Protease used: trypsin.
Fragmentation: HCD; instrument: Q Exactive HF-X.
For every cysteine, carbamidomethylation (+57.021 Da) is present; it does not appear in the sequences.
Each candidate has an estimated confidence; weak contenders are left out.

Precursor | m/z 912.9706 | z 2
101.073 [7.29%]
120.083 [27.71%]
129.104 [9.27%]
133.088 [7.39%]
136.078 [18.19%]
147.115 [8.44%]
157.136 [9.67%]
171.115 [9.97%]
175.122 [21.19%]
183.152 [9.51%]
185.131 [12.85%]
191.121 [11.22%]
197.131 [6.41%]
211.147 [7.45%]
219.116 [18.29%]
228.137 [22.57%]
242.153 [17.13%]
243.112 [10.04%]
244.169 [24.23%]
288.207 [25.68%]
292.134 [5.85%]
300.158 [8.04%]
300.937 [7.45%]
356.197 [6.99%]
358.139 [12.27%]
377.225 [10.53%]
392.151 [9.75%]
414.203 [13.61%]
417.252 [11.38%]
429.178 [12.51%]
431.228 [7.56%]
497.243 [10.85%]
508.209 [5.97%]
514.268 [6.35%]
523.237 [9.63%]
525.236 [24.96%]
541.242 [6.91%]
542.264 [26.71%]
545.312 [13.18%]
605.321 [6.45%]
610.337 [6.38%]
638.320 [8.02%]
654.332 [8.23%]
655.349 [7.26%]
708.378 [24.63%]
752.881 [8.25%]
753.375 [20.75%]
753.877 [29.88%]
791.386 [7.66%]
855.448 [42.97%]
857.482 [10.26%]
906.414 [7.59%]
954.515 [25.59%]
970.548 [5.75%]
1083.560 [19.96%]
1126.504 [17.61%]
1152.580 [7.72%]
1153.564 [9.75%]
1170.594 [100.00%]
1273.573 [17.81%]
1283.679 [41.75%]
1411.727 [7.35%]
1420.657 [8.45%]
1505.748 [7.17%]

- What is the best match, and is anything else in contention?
  IADNQISEVFYQEIR [0.99]

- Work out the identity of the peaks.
  1170.594 y9, 855.448 y6, 1283.679 y10, 120.083 immonium F, 542.264 b5, 288.207 y2, 954.515 y7, 525.236 b5-NH3, 708.378 y5, 175.122 y1, 1083.560 y8, 136.078 immonium Y, 414.203 b4, 545.312 y4, 185.131 b2, 429.178 int. ADNQ, 358.139 int. DNQ, 417.252 y3, 243.112 int. NQ, 1153.564 y9-NH3, 157.136 a2, 300.158 b3, 638.320 b6-NH3, 1152.580 y9-H2O, 101.073 immonium Q, 655.349 b6, 356.197 int. NQI, 514.268 a5, 292.134 int. YQ
Probably mixed in: LGAYFFGYDGESLEEK, 2+, precursor 912.94. Ions: 147.115 y1, 171.115 b2, 242.153 b3, 605.321 y5, 791.386 y7, 906.414 y8, 1126.504 y10, 1273.573 y11, 1420.657 b13